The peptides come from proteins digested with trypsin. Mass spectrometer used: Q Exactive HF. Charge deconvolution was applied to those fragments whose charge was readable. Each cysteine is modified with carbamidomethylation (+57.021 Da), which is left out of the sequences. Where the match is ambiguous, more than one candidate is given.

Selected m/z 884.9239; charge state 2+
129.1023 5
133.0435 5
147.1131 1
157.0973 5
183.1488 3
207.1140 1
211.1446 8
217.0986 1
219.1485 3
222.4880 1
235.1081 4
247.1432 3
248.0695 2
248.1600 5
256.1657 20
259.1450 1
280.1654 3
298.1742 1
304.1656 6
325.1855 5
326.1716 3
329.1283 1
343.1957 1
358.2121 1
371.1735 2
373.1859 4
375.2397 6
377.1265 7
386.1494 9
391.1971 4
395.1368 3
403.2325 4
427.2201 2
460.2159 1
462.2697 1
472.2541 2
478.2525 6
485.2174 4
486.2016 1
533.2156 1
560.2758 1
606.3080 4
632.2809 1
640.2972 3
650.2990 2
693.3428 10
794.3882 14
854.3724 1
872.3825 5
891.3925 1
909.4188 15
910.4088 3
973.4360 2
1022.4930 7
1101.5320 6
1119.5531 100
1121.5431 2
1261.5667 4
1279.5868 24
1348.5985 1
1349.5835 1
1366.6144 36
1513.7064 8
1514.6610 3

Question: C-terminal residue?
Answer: Lysine (K).

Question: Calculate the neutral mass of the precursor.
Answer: In daltons, 1767.833, from (m/z − 1.00728) × 2.

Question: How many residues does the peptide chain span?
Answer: 16 residues in total.

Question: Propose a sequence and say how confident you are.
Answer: VGVFSCPIDTSQTETK
Certainty: secure, 99%
Other candidates: nothing close

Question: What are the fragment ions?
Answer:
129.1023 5 a(2)
133.0435 5 imm(C(cam))
147.1131 1 y(1)
157.0973 5 b(2)
183.1488 3 internal-PI-CO
207.1140 1 internal-FS-CO
211.1446 8 internal-PI
217.0986 1 internal-FS-H2O
219.1485 3 internal-VF-CO
222.4880 1 ?
235.1081 4 internal-FS
247.1432 3 internal-VF
248.0695 2 internal-SC
248.1600 5 y(2)
256.1657 20 b(3)
259.1450 1 ?
280.1654 3 ?
298.1742 1 ?
304.1656 6 internal-GVF
325.1855 5 ?
326.1716 3 internal-PID
329.1283 1 ?
343.1957 1 ?
358.2121 1 ?
371.1735 2 internal-CPI
373.1859 4 ?
375.2397 6 a(4)
377.1265 7 internal-FSC-H2O
386.1494 9 ?
391.1971 4 internal-GVFS
395.1368 3 internal-FSC
403.2325 4 b(4)
427.2201 2 internal-PIDT
460.2159 1 ?
462.2697 1 ?
472.2541 2 b(5)-H2O
478.2525 6 y(4)
485.2174 4 ?
486.2016 1 internal-CPID
533.2156 1 ?
560.2758 1 y(10)^2
606.3080 4 y(5)
632.2809 1 b(6)-H2O
640.2972 3 y(11)^2
650.2990 2 b(6)
693.3428 10 y(6)
794.3882 14 y(7)
854.3724 1 ?
872.3825 5 ?
891.3925 1 ?
909.4188 15 y(8)
910.4088 3 ?
973.4360 2 ?
1022.4930 7 y(9)
1101.5320 6 y(10)-H2O
1119.5531 100 y(10)
1121.5431 2 ?
1261.5667 4 y(11)-H2O
1279.5868 24 y(11)
1348.5985 1 y(12)-H2O
1349.5835 1 y(12)-NH3
1366.6144 36 y(12)
1513.7064 8 y(13)
1514.6610 3 ?